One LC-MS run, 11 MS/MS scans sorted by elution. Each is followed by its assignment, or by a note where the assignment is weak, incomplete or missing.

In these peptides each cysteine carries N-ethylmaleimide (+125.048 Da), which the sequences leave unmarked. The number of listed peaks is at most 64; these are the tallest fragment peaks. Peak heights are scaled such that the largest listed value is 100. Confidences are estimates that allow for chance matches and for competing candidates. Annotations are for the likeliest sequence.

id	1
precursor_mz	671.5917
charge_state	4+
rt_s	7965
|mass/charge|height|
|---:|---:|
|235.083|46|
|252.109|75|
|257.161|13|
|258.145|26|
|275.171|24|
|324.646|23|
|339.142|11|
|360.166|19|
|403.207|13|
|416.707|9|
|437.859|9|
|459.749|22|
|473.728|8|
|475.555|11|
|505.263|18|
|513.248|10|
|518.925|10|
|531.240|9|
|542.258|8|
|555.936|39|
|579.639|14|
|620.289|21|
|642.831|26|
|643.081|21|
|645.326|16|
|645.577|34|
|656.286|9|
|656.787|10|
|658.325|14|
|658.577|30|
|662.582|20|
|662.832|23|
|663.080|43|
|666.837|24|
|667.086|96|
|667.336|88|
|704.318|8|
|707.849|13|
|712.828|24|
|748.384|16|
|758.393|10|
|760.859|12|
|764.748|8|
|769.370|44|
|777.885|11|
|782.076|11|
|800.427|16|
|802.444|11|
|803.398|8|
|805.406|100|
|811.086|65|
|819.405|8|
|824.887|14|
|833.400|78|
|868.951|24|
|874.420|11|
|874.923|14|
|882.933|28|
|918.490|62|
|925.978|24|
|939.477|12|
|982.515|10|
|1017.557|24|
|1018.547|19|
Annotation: b(2)-NH3 = 235.083, b(2) = 252.109, y(2)-H2O = 257.161, y(2)-NH3 = 258.145, y(2) = 275.171, b(6)²⁺ = 324.646, b(3) = 339.142, b(7)²⁺ = 360.166, y(7)²⁺ = 403.207, b(8)²⁺ = 416.707, b(11)³⁺ = 437.859, y(8)²⁺ = 459.749, b(9)²⁺ = 473.728, b(12)³⁺ = 475.555, y(4) = 505.263, b(13)³⁺ = 513.248, b(10)²⁺ = 542.258, b(14)³⁺ = 555.936, y(14)³⁺ = 579.639, y(5) = 620.289, y(22)⁴⁺ = 642.831, y(22)⁴⁺ M+1 = 643.081, b(11)²⁺ = 656.286, b(11)²⁺ M+1 = 656.787, p-H2O⁴⁺ = 666.837, p-NH3⁴⁺ = 667.086, p-NH3⁴⁺ M+1 = 667.336, b(12)-NH3²⁺ = 704.318, b(12)²⁺ = 712.828, y(6) = 748.384, y(19)³⁺ = 758.393, b(13)-NH3²⁺ = 760.859, b(13)²⁺ = 769.370, y(20)³⁺ = 782.076, y(13)²⁺ = 800.427, b(21)³⁺ = 803.398, y(7) = 805.406, y(21)³⁺ = 811.086, b(14)-NH3²⁺ = 824.887, b(14)²⁺ = 833.400, y(14)²⁺ = 868.951, b(15)-NH3²⁺ = 874.420, b(15)-NH3²⁺ M+1 = 874.923, b(15)²⁺ = 882.933, y(8) = 918.490, y(15)²⁺ = 925.978, b(16)²⁺ = 939.477, y(16)²⁺ = 982.515, y(9) = 1017.557
Assignment: NHSATHALNHCLLQVLGKDTEQK isolated at M+1, probability 99%
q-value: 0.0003

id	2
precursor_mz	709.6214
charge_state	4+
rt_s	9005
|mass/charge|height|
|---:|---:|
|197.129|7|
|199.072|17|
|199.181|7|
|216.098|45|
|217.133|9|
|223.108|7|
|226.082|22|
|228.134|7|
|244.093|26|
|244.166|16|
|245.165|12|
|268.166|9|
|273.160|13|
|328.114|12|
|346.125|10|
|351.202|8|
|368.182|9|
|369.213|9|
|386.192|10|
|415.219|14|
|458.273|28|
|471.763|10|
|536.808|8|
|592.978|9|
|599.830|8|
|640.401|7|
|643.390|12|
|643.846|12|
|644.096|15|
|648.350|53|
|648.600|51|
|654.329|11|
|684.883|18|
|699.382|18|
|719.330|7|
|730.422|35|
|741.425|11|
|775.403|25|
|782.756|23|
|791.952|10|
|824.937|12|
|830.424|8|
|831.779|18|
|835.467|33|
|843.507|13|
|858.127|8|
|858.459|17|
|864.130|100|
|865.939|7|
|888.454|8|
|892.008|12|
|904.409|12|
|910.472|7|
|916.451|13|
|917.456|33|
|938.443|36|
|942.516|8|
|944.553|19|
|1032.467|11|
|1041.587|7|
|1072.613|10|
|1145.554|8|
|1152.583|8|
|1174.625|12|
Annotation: a(2) = 216.098, b(2)-H2O = 226.082, b(2) = 244.093, y(4) = 458.273, y(10)²⁺ = 536.808, y(6) = 643.390, y(23)⁴⁺ = 648.350, y(23)⁴⁺ M+1 = 648.600, y(7) = 730.422, y(14)²⁺ = 775.403, y(21)³⁺ = 782.756, y(15)²⁺ = 824.937, y(22)³⁺ = 831.779, y(8) = 843.507, y(23)³⁺ = 864.130, y(9) = 944.553, y(10) = 1072.613
Assignment: NEPFTNRVNIVESNFQTISGKPVSR isolated at M+2, probability 85%
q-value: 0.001

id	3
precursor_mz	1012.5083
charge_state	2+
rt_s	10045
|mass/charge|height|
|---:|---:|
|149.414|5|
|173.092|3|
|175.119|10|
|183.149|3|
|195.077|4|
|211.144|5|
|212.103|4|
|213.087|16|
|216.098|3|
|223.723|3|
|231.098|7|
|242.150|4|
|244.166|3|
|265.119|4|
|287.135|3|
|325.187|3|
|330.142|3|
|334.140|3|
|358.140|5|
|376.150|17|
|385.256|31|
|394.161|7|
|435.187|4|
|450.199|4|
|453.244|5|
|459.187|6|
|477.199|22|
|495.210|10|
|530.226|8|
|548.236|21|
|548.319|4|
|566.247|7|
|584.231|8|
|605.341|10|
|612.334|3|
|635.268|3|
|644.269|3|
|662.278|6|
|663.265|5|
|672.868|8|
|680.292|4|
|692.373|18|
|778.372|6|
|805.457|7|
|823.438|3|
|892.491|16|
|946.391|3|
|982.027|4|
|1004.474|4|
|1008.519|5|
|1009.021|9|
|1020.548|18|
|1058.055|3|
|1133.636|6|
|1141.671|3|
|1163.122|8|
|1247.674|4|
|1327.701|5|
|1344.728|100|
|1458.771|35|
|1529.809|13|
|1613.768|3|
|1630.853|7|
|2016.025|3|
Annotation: internal TA = 173.092, y(1) = 175.119, internal PL-CO = 183.149, internal PL = 211.144, internal NP = 212.103, b(2)-H2O = 213.087, internal QS = 216.098, b(2) = 231.098, internal LQ = 242.150, internal YT = 265.119, internal TAN = 287.135, internal PNL = 325.187, b(3)-H2O = 376.150, y(3) = 385.256, b(3) = 394.161, internal YTAN = 450.199, internal PNLQ = 453.244, b(4)-H2O = 477.199, b(4) = 495.210, b(5)-H2O = 548.236, y(4) = 548.319, b(5) = 566.247, y(5) = 605.341, b(6)-H2O = 662.278, b(6)-NH3 = 663.265, y(12)²⁺ = 672.868, b(6) = 680.292, y(6) = 692.373, y(7) = 805.457, y(8) = 892.491, b(9) = 1004.474, y(9) = 1020.548, y(10) = 1133.636, y(11) = 1247.674, y(12)-NH3 = 1327.701, y(12) = 1344.728, y(13) = 1458.771, y(14) = 1529.809, y(15) = 1630.853
Assignment: (ac)-TSYTANPNLQSLSGYPLR, probability 75%

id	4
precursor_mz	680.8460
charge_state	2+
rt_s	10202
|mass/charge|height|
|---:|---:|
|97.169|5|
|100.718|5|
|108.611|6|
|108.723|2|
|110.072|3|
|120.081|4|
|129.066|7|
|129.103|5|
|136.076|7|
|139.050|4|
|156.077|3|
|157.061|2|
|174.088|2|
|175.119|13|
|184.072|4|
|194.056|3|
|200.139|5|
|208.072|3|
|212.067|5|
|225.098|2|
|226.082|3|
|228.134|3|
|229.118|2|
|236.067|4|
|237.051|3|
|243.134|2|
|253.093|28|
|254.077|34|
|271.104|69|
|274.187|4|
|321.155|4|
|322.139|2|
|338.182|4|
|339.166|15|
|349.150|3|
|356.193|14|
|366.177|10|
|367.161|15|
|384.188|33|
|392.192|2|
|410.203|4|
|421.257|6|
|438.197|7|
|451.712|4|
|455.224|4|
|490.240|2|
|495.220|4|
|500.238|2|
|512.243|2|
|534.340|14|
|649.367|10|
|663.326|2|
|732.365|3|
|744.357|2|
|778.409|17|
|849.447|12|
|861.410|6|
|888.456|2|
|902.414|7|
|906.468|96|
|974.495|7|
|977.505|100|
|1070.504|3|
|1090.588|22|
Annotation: imm(F) = 120.081, a(1) = 129.066, b(1) = 157.061, y(1) = 175.119, internal NL-CO = 200.139, internal NL = 228.134, internal DL = 229.118, b(2)-H2O = 253.093, b(2)-NH3 = 254.077, b(2) = 271.104, y(2) = 274.187, a(3) = 356.193, b(3)-H2O = 366.177, b(3)-NH3 = 367.161, b(3) = 384.188, y(3) = 421.257, b(4)-NH3 = 438.197, b(4) = 455.224, b(5)-NH3 = 495.220, b(5) = 512.243, y(4) = 534.340, y(5) = 649.367, y(6) = 778.409, y(7) = 849.447, y(8)-H2O = 888.456, y(8) = 906.468, y(9) = 977.505, y(10) = 1090.588
Assignment: (ac)-NNLAGAEDLFVR, probability 35%

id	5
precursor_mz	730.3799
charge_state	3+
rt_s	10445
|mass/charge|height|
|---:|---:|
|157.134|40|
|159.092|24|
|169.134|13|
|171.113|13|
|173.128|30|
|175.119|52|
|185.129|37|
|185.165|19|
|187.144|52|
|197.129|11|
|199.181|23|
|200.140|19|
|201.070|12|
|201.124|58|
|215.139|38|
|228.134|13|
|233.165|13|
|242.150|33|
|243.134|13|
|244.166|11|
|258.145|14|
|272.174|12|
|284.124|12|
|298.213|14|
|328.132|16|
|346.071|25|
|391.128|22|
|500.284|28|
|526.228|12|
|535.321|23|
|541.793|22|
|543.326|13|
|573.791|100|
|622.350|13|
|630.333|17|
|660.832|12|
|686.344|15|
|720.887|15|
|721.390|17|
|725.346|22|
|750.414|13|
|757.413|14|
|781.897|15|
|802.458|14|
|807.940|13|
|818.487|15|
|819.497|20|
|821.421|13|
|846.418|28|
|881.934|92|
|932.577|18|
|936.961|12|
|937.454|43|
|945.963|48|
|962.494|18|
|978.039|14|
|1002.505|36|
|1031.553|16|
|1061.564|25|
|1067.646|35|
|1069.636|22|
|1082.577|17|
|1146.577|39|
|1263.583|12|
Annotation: a(2) = 157.134, b(2) = 185.129, y(2)-NH3 = 258.145, b(3) = 298.213, y(4) = 500.284, y(11)²⁺ = 660.832, y(12)²⁺ = 725.346, y(13)²⁺ = 781.897, y(7) = 821.421, y(14)²⁺ = 846.418, y(15)²⁺ = 881.934, y(16)-H2O²⁺ = 936.961, y(16)-NH3²⁺ = 937.454, y(16)²⁺ = 945.963, y(17)²⁺ = 1002.505
Assignment: ALLQAEIEDRLDSSFPQQK isolated at M+1, probability 99%
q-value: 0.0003
Taxon: Drosophila melanogaster

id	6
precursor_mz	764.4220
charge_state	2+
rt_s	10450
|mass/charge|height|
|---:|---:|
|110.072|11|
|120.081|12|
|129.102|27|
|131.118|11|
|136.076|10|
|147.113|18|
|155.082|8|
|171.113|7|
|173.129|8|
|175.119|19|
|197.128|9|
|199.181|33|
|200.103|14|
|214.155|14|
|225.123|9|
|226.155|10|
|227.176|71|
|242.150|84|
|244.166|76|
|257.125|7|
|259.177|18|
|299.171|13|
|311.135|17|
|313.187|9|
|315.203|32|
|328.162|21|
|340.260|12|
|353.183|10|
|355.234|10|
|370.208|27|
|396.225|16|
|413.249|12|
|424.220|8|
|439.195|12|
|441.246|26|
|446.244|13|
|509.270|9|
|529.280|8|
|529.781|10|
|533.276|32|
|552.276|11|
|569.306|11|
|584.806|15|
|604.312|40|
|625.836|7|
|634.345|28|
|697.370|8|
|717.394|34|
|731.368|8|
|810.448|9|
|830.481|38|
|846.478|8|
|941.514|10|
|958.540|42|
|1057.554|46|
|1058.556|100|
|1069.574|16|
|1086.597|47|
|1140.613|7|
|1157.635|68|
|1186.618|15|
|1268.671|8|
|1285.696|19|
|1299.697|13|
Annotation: y(1)-H2O = 129.102, y(1) = 147.113, internal GI = 171.113, internal LL-CO = 199.181, internal QA = 200.103, a(3) = 214.155, y(2)-H2O = 226.155, internal LL = 227.176, b(3) = 242.150, y(2) = 244.166, internal QQ = 257.125, internal GIQ = 299.171, internal IQA = 313.187, y(3) = 315.203, internal QAQ = 328.162, b(4)-NH3 = 353.183, internal QLL = 355.234, b(4) = 370.208, a(5) = 413.249, b(5)-NH3 = 424.220, b(5) = 441.246, y(4) = 446.244, y(5) = 533.276, b(6)-NH3 = 552.276, b(6) = 569.306, y(6) = 604.312, y(12)-H2O²⁺ = 634.345, b(7) = 697.370, y(7) = 717.394, b(8) = 810.448, y(8) = 830.481, y(9)-NH3 = 941.514, y(9) = 958.540, y(10)-NH3 = 1069.574, y(10) = 1086.597, y(11)-NH3 = 1140.613, y(11) = 1157.635, y(12)-NH3 = 1268.671, y(12) = 1285.696
Assignment: AGIQAQQLLASMAPK isolated at M+1, probability 99%
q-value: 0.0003
Taxon: Drosophila melanogaster

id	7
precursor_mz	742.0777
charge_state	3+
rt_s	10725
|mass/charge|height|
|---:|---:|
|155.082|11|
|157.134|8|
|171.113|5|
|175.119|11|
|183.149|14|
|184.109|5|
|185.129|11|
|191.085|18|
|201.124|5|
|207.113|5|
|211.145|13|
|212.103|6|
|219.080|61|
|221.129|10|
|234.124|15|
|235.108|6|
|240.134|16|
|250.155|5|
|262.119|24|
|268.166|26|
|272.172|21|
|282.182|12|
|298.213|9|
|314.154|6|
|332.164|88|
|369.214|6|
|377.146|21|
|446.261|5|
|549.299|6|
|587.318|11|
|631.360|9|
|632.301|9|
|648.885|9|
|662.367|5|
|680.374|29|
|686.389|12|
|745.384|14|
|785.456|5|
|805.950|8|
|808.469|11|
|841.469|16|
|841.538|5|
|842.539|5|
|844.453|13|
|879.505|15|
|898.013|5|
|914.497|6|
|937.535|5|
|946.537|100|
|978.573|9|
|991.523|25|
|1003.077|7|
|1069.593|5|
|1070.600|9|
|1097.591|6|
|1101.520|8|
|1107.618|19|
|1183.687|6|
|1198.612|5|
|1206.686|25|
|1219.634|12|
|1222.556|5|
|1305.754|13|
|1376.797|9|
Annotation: b(2)-CH4SO = 155.082, internal AL-CO = 157.134, internal AV = 171.113, internal LP-CO = 183.149, internal AL = 185.129, a(2) = 191.085, internal SF-CO = 207.113, internal LP = 211.145, b(2) = 219.080, internal SF = 235.108, b(3)-CH4SO = 268.166, internal ALP = 282.182, b(3)-H2O = 314.154, b(3) = 332.164, internal PIAS = 369.214, y(4) = 446.261, internal PIASFA = 587.318, y(18)³⁺ = 631.360, y(6)-H2O = 662.367, y(6) = 680.374, y(15)²⁺ = 805.950, y(7) = 808.469, y(16)²⁺ = 841.469, y(8) = 879.505, y(17)²⁺ = 898.013, y(18)-H2O²⁺ = 937.535, y(18)²⁺ = 946.537, y(9) = 978.573, y(19)²⁺ = 1003.077, y(10) = 1107.618, y(11) = 1206.686, y(12) = 1305.754, y(13) = 1376.797
Assignment: M(ox)ALPIASFAVVEVAKPHLGEK isolated at M+1, probability 99%
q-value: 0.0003
Taxon: Drosophila melanogaster

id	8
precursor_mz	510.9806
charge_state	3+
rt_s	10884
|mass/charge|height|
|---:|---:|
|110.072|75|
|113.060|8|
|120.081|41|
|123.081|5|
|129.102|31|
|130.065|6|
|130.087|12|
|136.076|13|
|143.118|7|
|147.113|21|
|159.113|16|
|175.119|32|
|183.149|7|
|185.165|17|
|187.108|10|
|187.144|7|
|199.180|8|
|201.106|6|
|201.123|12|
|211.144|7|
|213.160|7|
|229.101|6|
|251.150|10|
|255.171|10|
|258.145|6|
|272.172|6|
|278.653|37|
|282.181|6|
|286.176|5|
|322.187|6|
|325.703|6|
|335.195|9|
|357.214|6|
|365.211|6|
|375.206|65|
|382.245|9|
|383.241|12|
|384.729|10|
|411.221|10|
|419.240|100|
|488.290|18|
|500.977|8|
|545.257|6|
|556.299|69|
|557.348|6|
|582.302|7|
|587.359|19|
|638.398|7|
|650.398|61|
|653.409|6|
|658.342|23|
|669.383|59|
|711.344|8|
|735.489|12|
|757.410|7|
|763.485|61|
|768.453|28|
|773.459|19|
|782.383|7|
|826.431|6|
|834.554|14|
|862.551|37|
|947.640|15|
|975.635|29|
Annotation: imm(H) = 110.072, imm(F) = 120.081, y(1) = 175.119, internal LP-CO = 183.149, internal IV-CO = 185.165, internal LP = 211.144, internal IV = 213.160, internal IH = 251.150, y(4)²⁺ = 278.653, y(2) = 322.187, b(6)²⁺ = 325.703, y(5)²⁺ = 335.195, b(7)²⁺ = 382.245, b(3) = 383.241, y(6)²⁺ = 384.729, y(3) = 419.240, y(4) = 556.299, b(6) = 650.398, y(5) = 669.383, a(7) = 735.489, b(7) = 763.485, y(6) = 768.453, a(8) = 834.554, b(8) = 862.551, a(9) = 947.640, b(9) = 975.635
Assignment: (+26)-SRLPLGIVIHPFR, probability 45%

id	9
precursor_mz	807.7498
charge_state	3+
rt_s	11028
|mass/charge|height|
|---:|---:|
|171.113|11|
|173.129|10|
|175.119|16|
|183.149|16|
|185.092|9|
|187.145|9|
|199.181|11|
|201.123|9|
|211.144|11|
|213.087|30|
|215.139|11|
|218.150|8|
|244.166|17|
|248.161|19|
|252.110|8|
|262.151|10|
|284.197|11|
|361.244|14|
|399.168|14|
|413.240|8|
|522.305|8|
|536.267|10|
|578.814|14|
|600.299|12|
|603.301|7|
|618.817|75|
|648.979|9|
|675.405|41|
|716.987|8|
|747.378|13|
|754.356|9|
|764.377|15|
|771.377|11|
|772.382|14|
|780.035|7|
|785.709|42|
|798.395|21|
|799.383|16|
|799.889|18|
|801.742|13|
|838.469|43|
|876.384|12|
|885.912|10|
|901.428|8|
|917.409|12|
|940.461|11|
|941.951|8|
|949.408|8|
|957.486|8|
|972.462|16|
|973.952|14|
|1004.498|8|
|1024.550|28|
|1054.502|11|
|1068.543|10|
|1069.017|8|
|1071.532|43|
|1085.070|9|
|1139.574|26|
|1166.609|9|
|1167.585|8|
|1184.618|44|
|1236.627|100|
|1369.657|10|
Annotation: b(2) = 171.113, internal LP-CO = 183.149, internal PD-CO = 185.092, internal IT-CO = 187.145, internal LP = 211.144, internal PD = 213.087, internal IT = 215.139, y(2) = 248.161, b(3) = 284.197, y(3) = 361.244, internal PDW = 399.168, b(4) = 413.240, b(10)²⁺ = 536.267, y(10)²⁺ = 618.817, y(6) = 675.405, p-NH3³⁺ = 801.742, y(7) = 838.469, b(9)-NH3 = 940.461, b(9) = 957.486, b(17)-NH3²⁺ = 972.462, y(17)²⁺ = 1004.498, y(8) = 1024.550, b(10)-NH3 = 1054.502, y(18)²⁺ = 1069.017, b(10) = 1071.532, y(9) = 1139.574, b(11)-H2O = 1166.609, b(11)-NH3 = 1167.585, b(11) = 1184.618, y(10) = 1236.627
Assignment: LGLEATKEDNLPDWYSQVITK isolated at M+1, probability 99%
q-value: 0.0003

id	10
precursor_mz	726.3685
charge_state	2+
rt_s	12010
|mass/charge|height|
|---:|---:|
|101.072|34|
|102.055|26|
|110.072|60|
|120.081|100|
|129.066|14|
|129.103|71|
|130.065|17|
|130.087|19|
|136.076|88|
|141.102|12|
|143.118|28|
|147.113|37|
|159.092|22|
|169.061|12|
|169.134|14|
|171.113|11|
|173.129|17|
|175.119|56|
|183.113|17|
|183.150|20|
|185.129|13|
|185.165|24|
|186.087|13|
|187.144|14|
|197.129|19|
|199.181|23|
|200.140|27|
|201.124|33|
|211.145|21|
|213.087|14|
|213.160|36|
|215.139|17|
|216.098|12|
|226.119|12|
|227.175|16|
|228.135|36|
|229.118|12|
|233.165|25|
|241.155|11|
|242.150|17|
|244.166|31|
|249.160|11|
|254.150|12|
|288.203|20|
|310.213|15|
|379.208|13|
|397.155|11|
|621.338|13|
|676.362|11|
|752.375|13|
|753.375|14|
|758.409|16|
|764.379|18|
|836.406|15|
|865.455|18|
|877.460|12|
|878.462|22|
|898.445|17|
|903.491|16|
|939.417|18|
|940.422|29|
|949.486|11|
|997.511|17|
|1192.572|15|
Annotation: imm(Q) = 101.072, imm(E) = 102.055, imm(F) = 120.081, a(2) = 173.129, y(1) = 175.119, b(2)-H2O = 183.113, b(2) = 201.124, y(3) = 379.208, y(5) = 621.338, y(6) = 752.375, y(6) M+1 = 753.375, y(7) = 865.455
Assignment: ISEQQLMEIFGR isolated at M+1, probability 50%; alternatively ISEQQ(deam)LMEIFGR, probability 10%
Deamidation and a 13C precursor both add about 1 Da.

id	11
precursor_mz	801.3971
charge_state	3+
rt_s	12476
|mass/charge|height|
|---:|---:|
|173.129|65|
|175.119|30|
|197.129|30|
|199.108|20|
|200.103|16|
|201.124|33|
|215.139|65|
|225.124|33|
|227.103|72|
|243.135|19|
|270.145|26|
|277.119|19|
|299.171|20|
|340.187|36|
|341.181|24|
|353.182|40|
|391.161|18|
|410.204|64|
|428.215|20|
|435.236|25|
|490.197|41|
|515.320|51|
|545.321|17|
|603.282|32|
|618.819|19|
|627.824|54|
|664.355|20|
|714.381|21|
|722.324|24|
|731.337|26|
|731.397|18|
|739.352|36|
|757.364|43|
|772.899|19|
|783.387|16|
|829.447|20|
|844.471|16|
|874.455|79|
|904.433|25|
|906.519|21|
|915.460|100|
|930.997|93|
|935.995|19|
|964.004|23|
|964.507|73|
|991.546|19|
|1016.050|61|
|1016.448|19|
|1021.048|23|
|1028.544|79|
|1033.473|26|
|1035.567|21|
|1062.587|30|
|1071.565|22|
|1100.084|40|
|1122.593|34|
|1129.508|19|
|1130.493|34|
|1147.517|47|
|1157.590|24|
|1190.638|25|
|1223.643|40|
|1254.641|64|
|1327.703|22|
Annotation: internal PEI = 340.187, internal FEN = 391.161, y(3) = 490.197, y(4) = 603.282, y(10)-H2O²⁺ = 618.819, y(10)²⁺ = 627.824, y(5) = 731.337, b(6)-H2O = 739.352, b(6) = 757.364, b(7) = 904.433, y(7) = 915.460, b(8)-NH3 = 1016.448, y(8) = 1028.544, b(8) = 1033.473, b(9)-H2O = 1129.508, b(9)-NH3 = 1130.493, b(9) = 1147.517, y(9) = 1157.590, y(10) = 1254.641
Assignment: QHYQSIFENPEILAQICDK isolated at M+1, probability 90%
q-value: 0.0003
Taxon: Drosophila melanogaster

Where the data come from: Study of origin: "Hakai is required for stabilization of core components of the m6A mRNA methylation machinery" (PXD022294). The sample comes from Drosophila melanogaster. Recorded for this sample: strain: S2R+; material: cells; genotype: control knockdown (lacZ dsRNA). Digested with trypsin. Tandem mass spectra were obtained on Q Exactive Plus by means of HCD fragmentation.